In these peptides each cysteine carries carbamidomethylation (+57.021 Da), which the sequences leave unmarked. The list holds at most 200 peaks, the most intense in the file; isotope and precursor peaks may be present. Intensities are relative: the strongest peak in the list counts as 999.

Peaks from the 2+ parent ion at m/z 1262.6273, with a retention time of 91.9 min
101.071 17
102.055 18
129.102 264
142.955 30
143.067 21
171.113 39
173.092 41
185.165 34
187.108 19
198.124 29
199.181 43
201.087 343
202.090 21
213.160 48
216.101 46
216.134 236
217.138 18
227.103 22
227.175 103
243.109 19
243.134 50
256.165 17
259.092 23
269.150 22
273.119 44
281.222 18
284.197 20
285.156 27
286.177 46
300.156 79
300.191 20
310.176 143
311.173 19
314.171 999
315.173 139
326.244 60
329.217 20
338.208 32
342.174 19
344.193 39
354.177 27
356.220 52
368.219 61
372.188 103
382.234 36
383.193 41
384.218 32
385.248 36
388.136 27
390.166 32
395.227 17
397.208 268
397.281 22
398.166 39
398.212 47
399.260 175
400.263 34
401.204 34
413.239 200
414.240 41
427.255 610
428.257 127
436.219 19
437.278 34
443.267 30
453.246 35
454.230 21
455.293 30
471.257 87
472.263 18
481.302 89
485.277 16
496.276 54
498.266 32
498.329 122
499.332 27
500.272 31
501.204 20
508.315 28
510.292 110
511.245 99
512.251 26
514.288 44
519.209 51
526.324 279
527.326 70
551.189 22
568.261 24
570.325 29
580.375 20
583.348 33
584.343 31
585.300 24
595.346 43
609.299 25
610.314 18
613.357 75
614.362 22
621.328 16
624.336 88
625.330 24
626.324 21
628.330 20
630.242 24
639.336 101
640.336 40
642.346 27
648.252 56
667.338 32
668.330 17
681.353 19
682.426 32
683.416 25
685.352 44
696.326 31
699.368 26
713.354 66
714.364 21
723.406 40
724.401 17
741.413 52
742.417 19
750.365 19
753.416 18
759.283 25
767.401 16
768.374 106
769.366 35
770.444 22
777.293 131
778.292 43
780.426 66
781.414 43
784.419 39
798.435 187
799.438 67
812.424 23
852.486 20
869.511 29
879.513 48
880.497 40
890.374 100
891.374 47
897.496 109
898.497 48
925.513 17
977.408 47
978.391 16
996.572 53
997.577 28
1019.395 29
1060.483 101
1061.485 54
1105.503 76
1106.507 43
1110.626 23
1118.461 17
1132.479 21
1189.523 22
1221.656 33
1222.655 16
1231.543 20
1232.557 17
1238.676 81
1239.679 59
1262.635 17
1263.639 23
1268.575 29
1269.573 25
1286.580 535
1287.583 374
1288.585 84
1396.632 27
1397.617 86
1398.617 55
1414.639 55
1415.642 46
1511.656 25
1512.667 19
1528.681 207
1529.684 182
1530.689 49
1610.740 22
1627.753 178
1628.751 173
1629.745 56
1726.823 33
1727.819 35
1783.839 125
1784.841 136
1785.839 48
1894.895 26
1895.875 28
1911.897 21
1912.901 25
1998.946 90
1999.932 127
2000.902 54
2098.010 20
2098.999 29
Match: AELLVSQGVVNQPEYEEEISKY [near certain, 99%]
PTMs: none
Chemical formula: C112H174N26O40
Calculated mass: 2523.2381 Da
Mass error: +0.8 ppm
Intensity explained: 73%
Bonds covered: 18 of 21
From protein: 2-oxoglutarate dehydrogenase complex component E1 (OGDH, Q02218)
Protein positions: 541-562
Taxon: Homo sapiens
Neutral mass: 2523.240 Da
Order not fixed by the main ion series: A1-E2, Y15-E16, K21-Y22
Assignments:
imm. Q	101.071
imm. E	102.055
a2	173.092
int. LV-CO	185.165
int. VS	187.108
int. SK-H2O	198.124
int. LL-CO	199.181
b2	201.087
b2 13C	202.090
int. LV	213.160
int. SK	216.134
int. SK 13C	217.138
int. PE	227.103
int. LL	227.175
int. NQ	243.109
int. EL	243.134
int. GVV	256.165
int. EE	259.092
int. SQG	273.119
int. QGV	285.156
a3	286.177
int. LVS	300.191
y2	310.176
b3	314.171
b3 13C	315.173
int. LLV	326.244
int. ISK	329.217
int. ELL-H2O	338.208
int. ELL	356.220
int. VSQG	372.188
int. EEE	388.136
int. PEY	390.166
y3	397.208
y3 13C	398.212
a4	399.260
a4 13C	400.263
b4	427.255
b4 13C	428.257
a5	498.329
a5 13C	499.332
b5-H2O	508.315
y4	510.292
int. PEYE	519.209
b5	526.324
b5 13C	527.326
b6-H2O	595.346
b6	613.357
b6 13C	614.362
y5-H2O	621.328
y5	639.336
y5 13C	640.336
int. PEYEE	648.252
b7-H2O	723.406
b7	741.413
b7 13C	742.417
y6-H2O	750.365
y6	768.374
a8	770.444
int. PEYEEE	777.293
int. PEYEEE 13C	778.292
b8-H2O	780.426
b8-NH3	781.414
b8	798.435
b8 13C	799.438
a9	869.511
b9	897.496
b9 13C	898.497
b10	996.572
b10 13C	997.577
y8	1060.483
y8 13C	1061.485
b11	1110.626
y9	1189.523
b12-NH3	1221.656
b12-NH3 13C	1222.655
b12	1238.676
b12 13C	1239.679
precursor 2+	1262.635
y10-H2O	1268.575
y10-H2O 13C	1269.573
y10	1286.580
y10 13C	1287.583
y10 13C2	1288.585
y11-H2O	1396.632
y11-NH3	1397.617
y11-NH3 13C	1398.617
y11	1414.639
y11 13C	1415.642
y12-NH3	1511.656
y12-NH3 13C	1512.667
y12	1528.681
y12 13C	1529.684
y12 13C2	1530.689
y13	1627.753
y13 13C	1628.751
y13 13C2	1629.745
y14	1726.823
y14 13C	1727.819
y15	1783.839
y15 13C	1784.841
y15 13C2	1785.839
y16	1911.897
y16 13C	1912.901
y17	1998.946
y17 13C	1999.932
y18	2098.010
y18 13C	2098.999

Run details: Species: Homo sapiens. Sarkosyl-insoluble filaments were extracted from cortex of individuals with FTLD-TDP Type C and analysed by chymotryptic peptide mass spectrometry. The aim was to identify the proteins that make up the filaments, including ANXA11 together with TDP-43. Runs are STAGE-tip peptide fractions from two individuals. The protease here was chymotrypsin. Instrument = Q Exactive Plus; fragmentation = HCD.